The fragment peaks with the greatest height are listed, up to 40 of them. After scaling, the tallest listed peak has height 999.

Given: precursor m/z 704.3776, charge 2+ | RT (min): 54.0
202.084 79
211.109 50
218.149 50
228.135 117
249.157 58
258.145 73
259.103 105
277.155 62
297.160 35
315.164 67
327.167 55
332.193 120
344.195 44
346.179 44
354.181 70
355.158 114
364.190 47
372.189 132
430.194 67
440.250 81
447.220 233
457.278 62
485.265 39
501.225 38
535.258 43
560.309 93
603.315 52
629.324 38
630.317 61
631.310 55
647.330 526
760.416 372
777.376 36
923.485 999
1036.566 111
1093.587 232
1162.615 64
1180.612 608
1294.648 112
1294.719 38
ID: INSGIYLSIDNAK [99%]
Molecular formula: C62H102N16O21
Calculated monoisotopic mass: 1406.7405 Da
Intensity explained: 92%
Bonds covered: 11 of 12
Fragment matches: 202.084 internal NS | 211.109 b2-NH3 | 218.149 y2 | 228.135 b2 | 249.157 internal IY-CO | 258.145 internal SGI | 259.103 internal NSG | 277.155 internal IY | 297.160 b3-H2O | 315.164 b3 | 332.193 y3 | 344.195 a4 | 354.181 b4-H2O | 355.158 b4-NH3 | 372.189 b4 | 430.194 y4-NH3 | 447.220 y4 | 457.278 a5 | 485.265 b5 | 560.309 y5 | 629.324 y6-H2O | 630.317 b6-H2O | 631.310 b6-NH3 | 647.330 y6 | 760.416 y7 | 923.485 y8 | 1036.566 y9 | 1093.587 y10 | 1162.615 y11-H2O | 1180.612 y11 | 1294.648 y12

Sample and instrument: The sample was obtained from Oncorhynchus mykiss. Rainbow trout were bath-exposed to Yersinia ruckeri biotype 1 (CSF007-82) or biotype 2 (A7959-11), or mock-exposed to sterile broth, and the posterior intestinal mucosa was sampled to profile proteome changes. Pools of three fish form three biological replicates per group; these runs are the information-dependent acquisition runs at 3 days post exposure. Sample conditions: material: posterior intestinal mucosa; treatment: Yersinia ruckeri biotype 1 (CSF007-82) bath exposure; time: 3 days post exposure; extract: FASP tryptic digest. For digestion, trypsin was used. Measurements were performed with TripleTOF 5600 as the instrument.